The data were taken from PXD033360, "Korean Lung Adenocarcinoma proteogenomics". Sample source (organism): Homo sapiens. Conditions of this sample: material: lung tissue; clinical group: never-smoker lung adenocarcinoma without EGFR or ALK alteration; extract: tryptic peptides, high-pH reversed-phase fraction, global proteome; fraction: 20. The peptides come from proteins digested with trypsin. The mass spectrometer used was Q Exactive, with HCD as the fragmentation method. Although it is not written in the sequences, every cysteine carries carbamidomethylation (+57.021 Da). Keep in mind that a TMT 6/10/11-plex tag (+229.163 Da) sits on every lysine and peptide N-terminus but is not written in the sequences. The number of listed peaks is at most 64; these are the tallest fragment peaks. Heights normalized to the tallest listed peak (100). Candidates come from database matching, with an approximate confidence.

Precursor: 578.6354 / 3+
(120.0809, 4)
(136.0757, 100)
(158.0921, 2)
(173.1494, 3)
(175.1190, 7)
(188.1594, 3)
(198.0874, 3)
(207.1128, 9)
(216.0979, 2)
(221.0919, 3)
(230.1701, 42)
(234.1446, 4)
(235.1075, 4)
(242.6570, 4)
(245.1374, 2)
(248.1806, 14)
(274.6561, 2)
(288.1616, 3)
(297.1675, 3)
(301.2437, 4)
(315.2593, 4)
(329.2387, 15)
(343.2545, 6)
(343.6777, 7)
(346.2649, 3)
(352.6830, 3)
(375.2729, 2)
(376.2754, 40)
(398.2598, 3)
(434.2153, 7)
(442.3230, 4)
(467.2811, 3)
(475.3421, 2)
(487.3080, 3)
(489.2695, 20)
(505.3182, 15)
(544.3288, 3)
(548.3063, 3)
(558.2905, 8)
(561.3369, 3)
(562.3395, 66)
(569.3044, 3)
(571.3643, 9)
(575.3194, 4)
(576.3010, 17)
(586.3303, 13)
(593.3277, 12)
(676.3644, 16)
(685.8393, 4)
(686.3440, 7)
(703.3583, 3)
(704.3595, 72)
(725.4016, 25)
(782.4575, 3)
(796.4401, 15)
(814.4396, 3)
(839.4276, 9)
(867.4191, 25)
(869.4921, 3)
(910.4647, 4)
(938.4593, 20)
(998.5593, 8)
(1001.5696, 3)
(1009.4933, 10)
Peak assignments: 376.2754 = y1+ +K, 505.3182 = y2+ +E, 562.3395 = y3+ +G, 725.4016 = y4+ +Y, 796.4401 = y5+ +A, 329.2387 = b1+ +V, 489.2695 = b2+ +C, 576.3010 = b3+ +S, 704.3595 = b4+ +Q, 867.4191 = b5+ +Y, 938.4593 = b6+ +A, 1009.4933 = b7+ +A, 487.3080 = y2-H2O+, 544.3288 = y3-H2O+, 558.2905 = b3-H2O+, 686.3440 = b4-H2O+, 301.2437 = a1+, 548.3063 = a3+, 676.3644 = a4+, 839.4276 = a5+, 910.4647 = a6+, 198.0874 = internal SQ-H2O, 207.1128 = internal YA-CO, 216.0979 = internal SQ, 221.0919 = internal YG, 235.1075 = internal YA, 136.0757 = imm(Y), 230.1701 = cleaved tag
Top candidate: VCSQYAAYGEK
Posterior probability: 0.99
PTMs: only the fixed ones
Elemental formula: C71[13C]8H122N16[15N]2O23S
Calculated monoisotopic mass: 1732.8860 Da
Precursor mass error: -0.9 ppm
Intensity explained: 77%
Organism: Homo sapiens
Observed mass: 1732.884 Da